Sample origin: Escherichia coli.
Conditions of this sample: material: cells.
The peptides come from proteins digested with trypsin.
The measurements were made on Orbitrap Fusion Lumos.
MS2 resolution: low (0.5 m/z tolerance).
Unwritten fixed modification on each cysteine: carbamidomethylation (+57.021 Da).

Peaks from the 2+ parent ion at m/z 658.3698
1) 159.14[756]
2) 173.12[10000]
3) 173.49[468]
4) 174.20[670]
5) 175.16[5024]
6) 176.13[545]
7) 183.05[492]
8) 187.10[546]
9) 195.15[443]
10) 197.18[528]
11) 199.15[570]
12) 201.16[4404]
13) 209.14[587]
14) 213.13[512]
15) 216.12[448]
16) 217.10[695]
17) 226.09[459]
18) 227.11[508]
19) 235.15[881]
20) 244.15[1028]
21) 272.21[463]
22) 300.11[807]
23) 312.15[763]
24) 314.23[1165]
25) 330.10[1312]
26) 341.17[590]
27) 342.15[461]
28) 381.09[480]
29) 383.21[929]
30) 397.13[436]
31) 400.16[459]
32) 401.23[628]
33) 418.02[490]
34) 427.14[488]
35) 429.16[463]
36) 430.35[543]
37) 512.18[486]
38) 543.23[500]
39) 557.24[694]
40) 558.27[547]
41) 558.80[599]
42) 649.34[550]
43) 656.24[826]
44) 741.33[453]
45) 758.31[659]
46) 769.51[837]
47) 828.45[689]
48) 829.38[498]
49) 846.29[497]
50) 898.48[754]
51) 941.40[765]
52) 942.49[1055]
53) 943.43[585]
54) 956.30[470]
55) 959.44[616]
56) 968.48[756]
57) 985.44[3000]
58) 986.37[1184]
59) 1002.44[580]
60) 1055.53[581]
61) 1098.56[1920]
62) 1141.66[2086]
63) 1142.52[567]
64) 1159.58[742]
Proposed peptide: SILSELVRQDR [confident, 99%]
Calculated monoisotopic mass: 1314.7256 Da
Precursor mass error: -0.4 ppm
Intensity explained: 52%
Backbone bonds with an ion: 3 of 10
Observed mass: 1314.725 Da
Peak annotations: 175.16 = y1, 201.16 = b2, 314.23 = b3, 1141.66 = b10, 272.21 = y2-H2O, 400.16 = y3-H2O, 557.24 = y4-NH3, 769.51 = y6-NH3, 985.44 = y8-NH3, 1098.56 = y9-NH3, 183.05 = b2-H2O, 383.21 = b4-H2O, 173.12 = a2, 986.37 = y8-NH3 iso1, 1142.52 = b10 iso1